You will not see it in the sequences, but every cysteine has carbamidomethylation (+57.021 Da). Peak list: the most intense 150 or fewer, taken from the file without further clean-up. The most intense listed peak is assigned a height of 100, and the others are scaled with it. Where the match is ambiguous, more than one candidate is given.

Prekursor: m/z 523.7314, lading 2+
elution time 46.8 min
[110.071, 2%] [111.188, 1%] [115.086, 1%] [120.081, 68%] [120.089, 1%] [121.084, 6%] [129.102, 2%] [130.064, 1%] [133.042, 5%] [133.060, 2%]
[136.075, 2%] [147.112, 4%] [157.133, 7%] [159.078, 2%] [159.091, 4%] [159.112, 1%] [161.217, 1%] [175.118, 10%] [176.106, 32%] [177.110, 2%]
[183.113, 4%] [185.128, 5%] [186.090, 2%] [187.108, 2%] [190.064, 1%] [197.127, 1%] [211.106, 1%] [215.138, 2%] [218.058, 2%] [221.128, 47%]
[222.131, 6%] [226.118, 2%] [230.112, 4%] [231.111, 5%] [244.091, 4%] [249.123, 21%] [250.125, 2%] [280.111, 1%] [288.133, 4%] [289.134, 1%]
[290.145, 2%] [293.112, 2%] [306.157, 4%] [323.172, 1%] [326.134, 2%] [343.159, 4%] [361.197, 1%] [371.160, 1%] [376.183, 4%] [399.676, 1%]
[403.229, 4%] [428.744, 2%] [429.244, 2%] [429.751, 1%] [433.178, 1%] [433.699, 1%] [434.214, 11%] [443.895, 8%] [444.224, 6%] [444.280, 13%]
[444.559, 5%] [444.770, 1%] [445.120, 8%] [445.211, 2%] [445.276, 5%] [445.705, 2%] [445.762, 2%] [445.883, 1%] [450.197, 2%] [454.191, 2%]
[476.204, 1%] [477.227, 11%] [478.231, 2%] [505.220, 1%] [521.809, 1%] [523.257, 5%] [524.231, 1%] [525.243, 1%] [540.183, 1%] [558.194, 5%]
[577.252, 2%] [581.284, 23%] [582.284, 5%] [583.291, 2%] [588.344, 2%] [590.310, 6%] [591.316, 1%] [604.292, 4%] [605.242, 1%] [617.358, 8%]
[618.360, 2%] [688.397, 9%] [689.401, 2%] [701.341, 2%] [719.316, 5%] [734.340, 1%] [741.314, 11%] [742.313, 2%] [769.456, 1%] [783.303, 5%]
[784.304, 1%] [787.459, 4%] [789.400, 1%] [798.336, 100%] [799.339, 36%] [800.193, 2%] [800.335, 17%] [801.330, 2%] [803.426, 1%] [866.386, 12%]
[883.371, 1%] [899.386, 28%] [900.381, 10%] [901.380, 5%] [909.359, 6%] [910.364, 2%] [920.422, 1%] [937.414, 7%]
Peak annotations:
  175.12 y1
  306.16 y2
  434.21 y3
  581.28 y4
  371.16 y5++
  798.34 y6
  399.68 y6++
  899.39 y7
  450.20 y7++
  249.12 b2
  741.31 b6
  231.11 b2-H2O
  288.13 b3-H2O
  221.13 a2
  159.08 internal-TG
  190.06 internal-GC-CO
  218.06 internal-GC
  120.08 Imm-F
  133.04 Imm-C(cam)
  121.08 Imm-F 13C
  222.13 a2 13C
  250.13 b2 13C
  289.13 b3-H2O 13C
  582.28 y4 13C
  583.29 y4 13C2
  742.31 b6 13C
  799.34 y6 13C
Top candidate: FTGCFQMR
Assignment confidence: near certain
Chemical formula: C45H67N13O12S2 | Precursor mass error: +0.8 ppm | Intensity explained: 55% | Cleavages seen: 7 of 7 | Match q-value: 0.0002 | Species: Homo sapiens | Residues whose order the peaks leave open: none
Likely also present: GHEM[Oxidation]SPQVATLIDR (3+), giving y2 290.15, y3 403.23, b5 558.19, y5 617.36, y6 688.40, b7 783.30, y7 787.46

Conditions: The sample derives from Homo sapiens. Conditions of this sample: material: tracheal aspirate; clinical group: intubated premature infant with lung injury. Cleaved with trypsin. Tandem mass spectra were obtained on Q Exactive by means of HCD fragmentation.